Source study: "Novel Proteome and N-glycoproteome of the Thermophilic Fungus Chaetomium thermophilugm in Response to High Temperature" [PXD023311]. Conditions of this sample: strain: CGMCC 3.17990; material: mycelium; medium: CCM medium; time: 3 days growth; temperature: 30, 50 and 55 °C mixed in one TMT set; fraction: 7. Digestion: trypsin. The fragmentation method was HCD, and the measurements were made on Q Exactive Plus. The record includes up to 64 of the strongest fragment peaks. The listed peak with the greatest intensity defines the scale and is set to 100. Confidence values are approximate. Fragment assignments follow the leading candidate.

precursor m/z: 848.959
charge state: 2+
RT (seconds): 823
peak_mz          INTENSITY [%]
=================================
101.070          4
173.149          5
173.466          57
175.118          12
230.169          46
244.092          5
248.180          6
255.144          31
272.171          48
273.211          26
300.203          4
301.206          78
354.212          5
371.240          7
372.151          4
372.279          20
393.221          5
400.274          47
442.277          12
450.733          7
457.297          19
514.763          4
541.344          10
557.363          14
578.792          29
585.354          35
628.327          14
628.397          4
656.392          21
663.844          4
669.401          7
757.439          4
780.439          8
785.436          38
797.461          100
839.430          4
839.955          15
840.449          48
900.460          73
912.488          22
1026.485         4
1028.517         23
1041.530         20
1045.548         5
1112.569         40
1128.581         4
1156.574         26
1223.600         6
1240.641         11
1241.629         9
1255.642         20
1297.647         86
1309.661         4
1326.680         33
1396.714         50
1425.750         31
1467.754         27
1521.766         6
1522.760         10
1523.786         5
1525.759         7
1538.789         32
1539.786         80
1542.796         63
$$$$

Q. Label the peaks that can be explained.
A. y1 +R (175.118), y2 +P (272.171), y3 +V (371.240), y4 +A (442.277), y5 +V (541.344), y6 +Q (669.401), y7 +Q (797.461), y8 +D (912.488), y9 +E (1041.530), y10 +A (1112.569), y12 +GQ (1297.647), y13 +V (1396.714), b1 +(+229.16)-A (301.206), b2 +V (400.274), b3 +G (457.297), b4 +Q (585.354), b5 +A (656.392), b6 +E (785.436), b7 +D (900.460), b8 +Q (1028.517), b9 +Q (1156.574), b10 +V (1255.642), b11 +A (1326.680), b12 +V (1425.750), y2-NH3 (255.144), y3-NH3 (354.212), y7-NH3 (780.439), y11-NH3 (1223.600), b11-NH3 (1309.661), a1 (273.211), a2 (372.279), a4 (557.363), a5 (628.397), a6 (757.439), a9 (1128.581), precursor-H2O^2 (839.955), precursor-NH3^2 (840.449), internal-DQ (244.092), internal-DQQ (372.151), imm(Q) (101.070), whole tag (230.169)

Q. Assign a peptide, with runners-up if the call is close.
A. {"(+229.16)-AVGQAEDQQVAVPR": 0.99}

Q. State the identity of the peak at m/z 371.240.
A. Ion: y3. m/z: 371.240. Corresponds to the last 3 residues (VPR), charge 1+.

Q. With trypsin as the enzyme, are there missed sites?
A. It has none.

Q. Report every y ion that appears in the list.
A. y1, y2, y3, y4, y5, y6, y7, y8, y9, y10, y12 and y13.

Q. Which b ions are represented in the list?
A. b1, b2, b3, b4, b5, b6, b7, b8, b9, b10, b11 and b12.